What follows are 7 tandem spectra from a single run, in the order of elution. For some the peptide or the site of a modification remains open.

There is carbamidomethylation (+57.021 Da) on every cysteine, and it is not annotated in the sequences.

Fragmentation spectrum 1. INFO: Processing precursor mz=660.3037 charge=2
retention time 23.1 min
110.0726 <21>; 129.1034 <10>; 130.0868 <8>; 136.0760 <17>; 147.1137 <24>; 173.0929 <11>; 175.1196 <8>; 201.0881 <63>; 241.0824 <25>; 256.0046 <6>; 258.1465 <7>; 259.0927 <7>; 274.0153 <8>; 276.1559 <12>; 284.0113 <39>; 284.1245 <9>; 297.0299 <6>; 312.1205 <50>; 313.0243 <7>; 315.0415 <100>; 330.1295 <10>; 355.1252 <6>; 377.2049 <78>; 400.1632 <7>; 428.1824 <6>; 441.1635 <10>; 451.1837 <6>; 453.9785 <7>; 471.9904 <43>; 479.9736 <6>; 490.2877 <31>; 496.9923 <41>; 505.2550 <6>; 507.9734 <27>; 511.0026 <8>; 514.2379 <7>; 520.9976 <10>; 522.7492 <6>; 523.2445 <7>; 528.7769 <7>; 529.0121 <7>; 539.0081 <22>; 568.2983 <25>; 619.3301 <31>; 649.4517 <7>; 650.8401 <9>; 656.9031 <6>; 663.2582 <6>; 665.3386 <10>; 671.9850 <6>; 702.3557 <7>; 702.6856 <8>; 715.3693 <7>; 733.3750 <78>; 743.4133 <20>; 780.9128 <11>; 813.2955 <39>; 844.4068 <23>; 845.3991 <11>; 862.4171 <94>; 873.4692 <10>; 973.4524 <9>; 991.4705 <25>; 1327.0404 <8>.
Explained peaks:
y1: 147.1137
y2: 276.1559
y3: 377.2049
y4: 490.2877
y5: 619.3301
y6: 733.3750
y7: 862.4171
y8: 991.4705
y1-H2O: 129.1034
y1-NH3: 130.0868
y2-H2O: 258.1465
y6-H2O: 715.3693
y7-H2O: 844.4068
y7-NH3: 845.3991
y8-H2O: 973.4524
y9-H2O²⁺: 522.7492
y9-NH3²⁺: 523.2445
b2-NH3: 241.0824
b3-NH3: 312.1205
b4-NH3: 441.1635
b7-NH3: 813.2955
EA-CO internal: 173.0929
EA internal: 201.0881
EE internal: 259.0927
EAE internal: 330.1295
Peptide: QEAEENEITEK
Probability correct: 0.99
Alternatives: -
PTMs: none; Elemental formula: C53H86N14O25; Organism: Homo sapiens; Residues whose order the peaks leave open: Q1-A3

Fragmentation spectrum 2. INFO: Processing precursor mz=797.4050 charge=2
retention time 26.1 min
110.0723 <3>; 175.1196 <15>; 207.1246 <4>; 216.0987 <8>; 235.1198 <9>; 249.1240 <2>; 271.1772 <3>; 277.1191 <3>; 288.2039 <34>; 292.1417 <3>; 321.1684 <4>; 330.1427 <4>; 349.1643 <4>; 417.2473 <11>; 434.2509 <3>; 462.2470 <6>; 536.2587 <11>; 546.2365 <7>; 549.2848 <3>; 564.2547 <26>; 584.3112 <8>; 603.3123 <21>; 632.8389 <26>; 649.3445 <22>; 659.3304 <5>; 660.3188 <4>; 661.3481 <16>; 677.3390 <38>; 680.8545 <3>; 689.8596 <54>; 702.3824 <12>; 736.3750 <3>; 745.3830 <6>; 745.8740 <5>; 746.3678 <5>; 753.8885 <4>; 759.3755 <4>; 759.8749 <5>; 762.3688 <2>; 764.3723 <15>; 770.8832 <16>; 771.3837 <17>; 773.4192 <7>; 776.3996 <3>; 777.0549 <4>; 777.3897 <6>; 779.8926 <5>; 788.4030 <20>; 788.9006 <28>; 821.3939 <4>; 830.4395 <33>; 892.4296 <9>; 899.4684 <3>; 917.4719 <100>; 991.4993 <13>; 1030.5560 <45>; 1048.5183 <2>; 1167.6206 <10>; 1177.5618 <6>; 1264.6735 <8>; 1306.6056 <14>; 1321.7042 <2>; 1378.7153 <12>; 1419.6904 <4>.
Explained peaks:
y1: 175.1196
y2: 288.2039
y3: 417.2473
y5: 603.3123
y6: 702.3824
y7: 773.4192
y8: 830.4395
y9: 917.4719
y10: 1030.5560
y11: 1167.6206
y11²⁺: 584.3112
y12: 1264.6735
y12²⁺: 632.8389
y13²⁺: 661.3481
y14: 1378.7153
y14²⁺: 689.8596
y15²⁺: 753.8885
b2: 216.0987
b4: 330.1427
b6: 564.2547
b7: 677.3390
b8: 764.3723
b9: 821.3939
b10: 892.4296
b11: 991.4993
b12: 1048.5183
b13: 1177.5618
b14: 1306.6056
b15: 1419.6904
y2-NH3: 271.1772
y9-H2O: 899.4684
y14-H2O²⁺: 680.8545
y15-NH3²⁺: 745.3830
b7-H2O: 659.3304
b7-NH3: 660.3188
b8-H2O: 746.3678
a6: 536.2587
a7: 649.3445
a8: 736.3750
prec-H2O²⁺: 788.4030
PH-CO internal: 207.1246
PH internal: 235.1198
GPH internal: 292.1417
GGPH internal: 349.1643
imm(H): 110.0723
prec-H2O²⁺+i: 788.9006
Peptide: SQGGPHLSGAVGEEIR
Probability correct: 0.99
Alternatives: -
PTMs: none; Elemental formula: C66H108N22O24; Organism: Homo sapiens; Residues whose order the peaks leave open: none

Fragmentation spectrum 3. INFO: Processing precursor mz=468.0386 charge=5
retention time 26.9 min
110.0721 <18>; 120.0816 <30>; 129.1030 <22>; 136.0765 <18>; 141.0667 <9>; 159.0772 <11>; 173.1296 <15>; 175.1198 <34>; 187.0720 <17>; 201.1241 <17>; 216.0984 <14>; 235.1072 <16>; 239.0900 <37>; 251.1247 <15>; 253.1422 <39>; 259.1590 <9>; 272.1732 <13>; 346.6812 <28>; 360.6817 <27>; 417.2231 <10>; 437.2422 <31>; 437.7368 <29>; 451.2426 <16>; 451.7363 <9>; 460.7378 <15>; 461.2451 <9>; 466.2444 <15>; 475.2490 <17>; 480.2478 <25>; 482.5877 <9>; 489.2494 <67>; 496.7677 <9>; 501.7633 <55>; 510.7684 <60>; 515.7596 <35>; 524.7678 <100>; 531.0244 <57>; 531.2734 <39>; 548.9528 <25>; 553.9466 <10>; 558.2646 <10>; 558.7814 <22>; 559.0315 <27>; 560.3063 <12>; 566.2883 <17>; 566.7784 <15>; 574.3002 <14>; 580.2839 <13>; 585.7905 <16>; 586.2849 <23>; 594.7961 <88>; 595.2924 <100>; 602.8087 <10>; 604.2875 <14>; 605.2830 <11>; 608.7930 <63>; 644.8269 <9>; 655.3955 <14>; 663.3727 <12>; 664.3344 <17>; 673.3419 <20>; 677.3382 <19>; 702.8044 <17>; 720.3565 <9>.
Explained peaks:
y1: 175.1198
y5: 604.2875
y7²⁺: 437.2422
y8²⁺: 501.7633
y9²⁺: 566.2883
y10²⁺: 594.7961
b7: 720.3565
b7²⁺: 360.6817
b8²⁺: 417.2231
b9²⁺: 460.7378
b10²⁺: 489.2494
b11²⁺: 524.7678
b12²⁺: 574.3002
b13²⁺: 602.8087
y5-H2O: 586.2849
y10-H2O²⁺: 585.7905
b5-NH3²⁺: 235.1072
b9-H2O²⁺: 451.7363
b10-H2O²⁺: 480.2478
b11-H2O²⁺: 515.7596
SGA internal: 216.0984
imm(H): 110.0721
y10²⁺+i: 595.2924
Peptide: RSQGGPHLSGAVGEEIRPSMNR as its M+1 isotope
Probability correct: 0.60
Alternatives: RSQGGPHLSGAVGEEIRPSMN[Deamidated]R [0.30]
Organism: Homo sapiens

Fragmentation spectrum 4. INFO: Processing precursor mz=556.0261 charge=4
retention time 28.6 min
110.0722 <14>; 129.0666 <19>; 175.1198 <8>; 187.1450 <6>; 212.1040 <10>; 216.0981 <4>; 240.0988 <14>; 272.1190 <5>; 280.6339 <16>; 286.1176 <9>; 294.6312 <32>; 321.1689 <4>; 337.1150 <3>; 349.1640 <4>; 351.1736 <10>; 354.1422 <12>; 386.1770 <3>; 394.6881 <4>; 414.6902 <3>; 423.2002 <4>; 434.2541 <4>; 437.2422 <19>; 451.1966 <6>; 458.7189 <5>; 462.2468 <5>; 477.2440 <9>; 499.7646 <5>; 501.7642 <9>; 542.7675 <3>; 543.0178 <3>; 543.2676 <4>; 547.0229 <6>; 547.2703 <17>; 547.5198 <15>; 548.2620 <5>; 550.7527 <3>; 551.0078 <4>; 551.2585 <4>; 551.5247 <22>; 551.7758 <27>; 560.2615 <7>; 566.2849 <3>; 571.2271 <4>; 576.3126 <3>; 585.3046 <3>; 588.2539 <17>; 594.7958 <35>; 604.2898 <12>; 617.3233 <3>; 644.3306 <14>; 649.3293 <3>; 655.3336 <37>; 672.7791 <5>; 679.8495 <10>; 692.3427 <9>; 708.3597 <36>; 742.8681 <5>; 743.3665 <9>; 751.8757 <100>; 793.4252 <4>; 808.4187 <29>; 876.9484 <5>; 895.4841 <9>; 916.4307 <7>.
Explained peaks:
y1: 175.1198
y5: 604.2898
y7²⁺: 437.2422
y8²⁺: 501.7642
y9²⁺: 566.2849
y10²⁺: 594.7958
y11²⁺: 644.3306
y12²⁺: 679.8495
y13²⁺: 708.3597
y14²⁺: 751.8757
y15²⁺: 808.4187
y16²⁺: 876.9484
y17³⁺: 617.3233
y19³⁺: 655.3336
y6-NH3: 743.3665
y14-H2O²⁺: 742.8681
b2-H2O: 240.0988
b4-H2O: 354.1422
b5-H2O: 451.1966
b6-H2O: 588.2539
b6-H2O²⁺: 294.6312
b7-H2O²⁺: 351.1736
b8-H2O²⁺: 394.6881
b9-H2O²⁺: 423.2002
b10-H2O: 916.4307
b10-H2O²⁺: 458.7189
prec-H2O⁴⁺: 551.5247
prec-NH3⁴⁺: 551.7758
GA internal: 129.0666
GGP internal: 212.1040
SGA internal: 216.0981
GGPH internal: 349.1640
imm(H): 110.0722
Peptide: [Acetyl]-SQGGPHLSGAVGEEIRPSMNR
Probability correct: 0.99
Alternatives: -
PTMs: acetylation on the N-terminus; Elemental formula: C91H149N31O32S; Organism: Homo sapiens; Residues whose order the peaks leave open: S1-Q2, I15-R16, P17-N20

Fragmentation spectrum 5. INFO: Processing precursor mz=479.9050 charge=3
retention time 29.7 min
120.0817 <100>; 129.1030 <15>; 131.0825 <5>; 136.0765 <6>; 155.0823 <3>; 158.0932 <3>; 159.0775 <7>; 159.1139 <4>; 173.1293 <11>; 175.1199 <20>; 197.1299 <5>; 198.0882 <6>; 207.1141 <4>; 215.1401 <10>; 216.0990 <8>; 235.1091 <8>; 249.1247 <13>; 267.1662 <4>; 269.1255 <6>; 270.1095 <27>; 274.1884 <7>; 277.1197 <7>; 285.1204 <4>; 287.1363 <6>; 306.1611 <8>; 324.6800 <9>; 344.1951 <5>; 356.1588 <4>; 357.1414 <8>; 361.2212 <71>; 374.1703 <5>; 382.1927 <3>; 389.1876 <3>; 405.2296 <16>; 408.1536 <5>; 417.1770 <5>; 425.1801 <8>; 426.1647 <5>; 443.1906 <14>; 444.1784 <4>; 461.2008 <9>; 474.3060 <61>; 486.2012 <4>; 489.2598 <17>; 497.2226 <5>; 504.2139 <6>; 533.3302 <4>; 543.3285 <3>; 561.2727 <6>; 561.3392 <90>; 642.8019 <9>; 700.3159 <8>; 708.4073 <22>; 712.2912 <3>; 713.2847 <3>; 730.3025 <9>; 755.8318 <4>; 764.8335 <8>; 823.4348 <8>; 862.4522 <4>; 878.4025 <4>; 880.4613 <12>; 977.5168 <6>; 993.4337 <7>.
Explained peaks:
y1: 175.1199
y2: 274.1884
y3: 361.2212
y4: 474.3060
y5: 561.3392
y6: 708.4073
y7: 823.4348
y8: 880.4613
y9: 977.5168
y9²⁺: 489.2598
b2: 159.0775
b3: 287.1363
b4: 374.1703
b5: 461.2008
b8: 730.3025
y1-NH3: 158.0932
y3-NH3: 344.1951
y5-H2O: 543.3285
y8-H2O: 862.4522
b3-H2O: 269.1255
b3-NH3: 270.1095
b4-H2O: 356.1588
b4-NH3: 357.1414
b5-H2O: 443.1906
b5-NH3: 444.1784
b8-H2O: 712.2912
a2: 131.0825
PG internal: 155.0823
SQ-H2O internal: 198.0882
FS-CO internal: 207.1141
SQ internal: 216.0990
FS internal: 235.1091
PGDF internal: 417.1770
PGDFS internal: 504.2139
imm(F): 120.0817
Peptide: ASQSSPGDFSISVR
Probability correct: 0.99
Alternatives: -
PTMs: none; Elemental formula: C60H96N18O23; Organism: Homo sapiens; Residues whose order the peaks leave open: A1-S2

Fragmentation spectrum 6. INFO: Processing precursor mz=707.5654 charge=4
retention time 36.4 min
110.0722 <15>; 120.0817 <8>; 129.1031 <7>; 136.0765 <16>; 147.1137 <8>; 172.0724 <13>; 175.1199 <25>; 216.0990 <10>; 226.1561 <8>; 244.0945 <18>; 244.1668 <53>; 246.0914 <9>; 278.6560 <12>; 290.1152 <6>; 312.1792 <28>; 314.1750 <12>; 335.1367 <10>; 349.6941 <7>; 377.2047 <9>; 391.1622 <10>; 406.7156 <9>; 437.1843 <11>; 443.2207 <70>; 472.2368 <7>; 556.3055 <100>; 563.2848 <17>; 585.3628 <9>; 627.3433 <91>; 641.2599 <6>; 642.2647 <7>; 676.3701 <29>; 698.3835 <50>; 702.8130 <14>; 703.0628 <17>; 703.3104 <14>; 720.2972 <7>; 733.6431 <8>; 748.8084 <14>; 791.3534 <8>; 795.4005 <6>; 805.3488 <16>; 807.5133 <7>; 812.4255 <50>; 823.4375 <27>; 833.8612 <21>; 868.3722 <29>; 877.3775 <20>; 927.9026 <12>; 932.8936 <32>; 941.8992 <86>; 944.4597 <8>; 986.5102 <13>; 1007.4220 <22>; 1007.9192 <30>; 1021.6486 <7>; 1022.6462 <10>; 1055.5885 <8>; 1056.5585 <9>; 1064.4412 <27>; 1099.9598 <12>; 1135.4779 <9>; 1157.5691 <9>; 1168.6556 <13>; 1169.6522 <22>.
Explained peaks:
y1: 175.1199
y2: 312.1792
y3: 443.2207
y4: 556.3055
y4²⁺: 278.6560
y5: 627.3433
y5²⁺: 314.1750
y6: 698.3835
y6²⁺: 349.6941
y7: 812.4255
y7²⁺: 406.7156
y8²⁺: 472.2368
y7-NH3: 795.4005
GTG internal: 216.0990
MN internal: 246.0914
imm(H): 110.0722
Peptide: RGGSLDIN[Deamidated]DGHCGTGLGSEMNAALMHR
Probability correct: 0.60
Alternatives: RGGSLDINDGHCGTGLGSEMNAALMHR as its M+1 isotope [0.20]; R[Deamidated]GGSLDINDGHCGTGLGSEMNAALMHR [0.05]
Organism: Homo sapiens

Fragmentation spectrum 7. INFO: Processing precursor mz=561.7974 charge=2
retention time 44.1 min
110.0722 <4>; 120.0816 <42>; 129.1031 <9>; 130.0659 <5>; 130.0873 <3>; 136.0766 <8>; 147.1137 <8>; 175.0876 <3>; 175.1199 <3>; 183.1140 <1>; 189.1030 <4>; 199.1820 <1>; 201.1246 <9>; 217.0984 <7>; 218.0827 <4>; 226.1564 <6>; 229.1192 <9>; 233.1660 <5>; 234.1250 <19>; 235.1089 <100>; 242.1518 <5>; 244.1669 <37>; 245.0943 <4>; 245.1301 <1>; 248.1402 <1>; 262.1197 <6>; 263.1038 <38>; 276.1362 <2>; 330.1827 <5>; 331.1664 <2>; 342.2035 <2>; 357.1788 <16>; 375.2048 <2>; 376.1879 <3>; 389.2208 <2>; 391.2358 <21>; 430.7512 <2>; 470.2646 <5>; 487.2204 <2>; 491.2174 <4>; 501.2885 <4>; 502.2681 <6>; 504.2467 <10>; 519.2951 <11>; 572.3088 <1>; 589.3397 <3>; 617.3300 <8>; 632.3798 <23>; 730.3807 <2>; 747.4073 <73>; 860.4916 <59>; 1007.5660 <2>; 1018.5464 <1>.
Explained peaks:
y1: 147.1137
y2: 244.1669
y3: 391.2358
y4: 519.2951
y5: 632.3798
y6: 747.4073
y7: 860.4916
y7²⁺: 430.7512
y8: 1007.5660
b2: 263.1038
b3: 376.1879
b4: 491.2174
y1-H2O: 129.1031
y1-NH3: 130.0873
y2-H2O: 226.1564
y4-NH3: 502.2681
y6-NH3: 730.3807
b2-H2O: 245.0943
a2: 235.1089
ID-CO internal: 201.1246
ID internal: 229.1192
IQ internal: 242.1518
FP internal: 245.1301
QF-CO internal: 248.1402
QF internal: 276.1362
IDI internal: 342.2035
DIQ internal: 357.1788
IQF internal: 389.2208
IDIQ internal: 470.2646
DIQF internal: 504.2467
imm(F): 120.0816
Peptide: N[Deamidated]FIDIQFPK
Probability correct: 0.99
Alternatives: -
PTMs: deamidation on N1; Elemental formula: C54H79N11O15; Organism: Homo sapiens; Residues whose order the peaks leave open: none

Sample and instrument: Sample organism: Homo sapiens. The proteins underwent trypsin digestion. The fragmentation method was HCD.